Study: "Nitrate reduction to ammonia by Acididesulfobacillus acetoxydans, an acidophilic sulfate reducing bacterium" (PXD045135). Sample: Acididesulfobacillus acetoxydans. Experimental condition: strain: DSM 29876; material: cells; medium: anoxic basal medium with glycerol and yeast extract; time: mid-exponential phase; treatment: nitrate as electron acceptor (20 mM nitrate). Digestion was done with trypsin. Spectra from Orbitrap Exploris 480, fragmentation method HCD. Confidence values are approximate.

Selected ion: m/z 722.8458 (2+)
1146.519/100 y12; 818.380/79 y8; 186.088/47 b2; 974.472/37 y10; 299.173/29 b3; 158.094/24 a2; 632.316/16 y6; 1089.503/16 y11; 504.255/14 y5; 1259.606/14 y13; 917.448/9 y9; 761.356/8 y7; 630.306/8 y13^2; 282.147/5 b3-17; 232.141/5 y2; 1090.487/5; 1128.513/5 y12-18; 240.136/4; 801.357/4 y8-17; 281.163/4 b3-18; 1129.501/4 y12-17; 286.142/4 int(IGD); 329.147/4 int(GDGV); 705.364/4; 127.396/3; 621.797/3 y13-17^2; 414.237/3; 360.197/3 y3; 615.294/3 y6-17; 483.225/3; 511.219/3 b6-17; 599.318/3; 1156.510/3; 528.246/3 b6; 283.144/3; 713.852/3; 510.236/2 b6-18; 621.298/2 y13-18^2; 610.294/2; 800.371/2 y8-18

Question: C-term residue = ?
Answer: R = arginine.

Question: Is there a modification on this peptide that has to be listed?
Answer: No reportable modification.

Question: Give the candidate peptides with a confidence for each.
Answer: NAIGDGVGEQGSQGR (confident)

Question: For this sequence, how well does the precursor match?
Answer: We calculate m/z 722.8424, so the error is +4.7 ppm.

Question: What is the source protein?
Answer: Dipeptidase 2 (DEACI_0363, A0A8S0W4K6), residues 138 to 152.

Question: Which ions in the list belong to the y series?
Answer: y2, y3, y5, y6, y7, y8, y9, y10, y11, y12 and y13.